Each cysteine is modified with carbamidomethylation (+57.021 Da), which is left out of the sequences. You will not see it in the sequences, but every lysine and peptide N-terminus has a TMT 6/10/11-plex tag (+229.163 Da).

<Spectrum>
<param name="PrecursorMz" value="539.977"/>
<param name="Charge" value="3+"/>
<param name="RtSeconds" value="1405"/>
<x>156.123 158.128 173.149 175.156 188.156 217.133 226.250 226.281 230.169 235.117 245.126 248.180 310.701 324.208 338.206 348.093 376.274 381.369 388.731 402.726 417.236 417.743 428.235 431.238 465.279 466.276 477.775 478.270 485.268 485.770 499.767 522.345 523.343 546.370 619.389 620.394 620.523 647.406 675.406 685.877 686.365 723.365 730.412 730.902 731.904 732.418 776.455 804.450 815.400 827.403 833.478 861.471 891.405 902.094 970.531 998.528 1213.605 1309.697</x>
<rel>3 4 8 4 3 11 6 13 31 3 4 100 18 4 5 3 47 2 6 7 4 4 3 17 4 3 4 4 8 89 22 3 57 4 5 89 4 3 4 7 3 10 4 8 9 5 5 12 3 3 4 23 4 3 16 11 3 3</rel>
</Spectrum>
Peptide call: RPHHWPAMK
Confidence: 0.65
What each peak is:
whole tag	230.169
b3++	310.701
y4++	338.206
y1	376.274
y5++	431.238
y6++	499.767
b3	620.394
y4	675.406
y5	861.471
y6	998.528

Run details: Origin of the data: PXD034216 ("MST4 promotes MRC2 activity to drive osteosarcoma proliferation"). The sample derives from Homo sapiens. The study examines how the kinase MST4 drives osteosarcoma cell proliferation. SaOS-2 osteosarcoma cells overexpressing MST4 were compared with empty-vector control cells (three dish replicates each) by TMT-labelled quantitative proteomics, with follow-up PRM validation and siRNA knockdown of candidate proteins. Experimental condition: strain: SaOS-2; material: osteosarcoma cells; tmt mix: MST4 overexpression and empty vector control, three replicates each. The protein sample was treated with trypsin for digestion. Instrument: Orbitrap Fusion (fragmentation by HCD).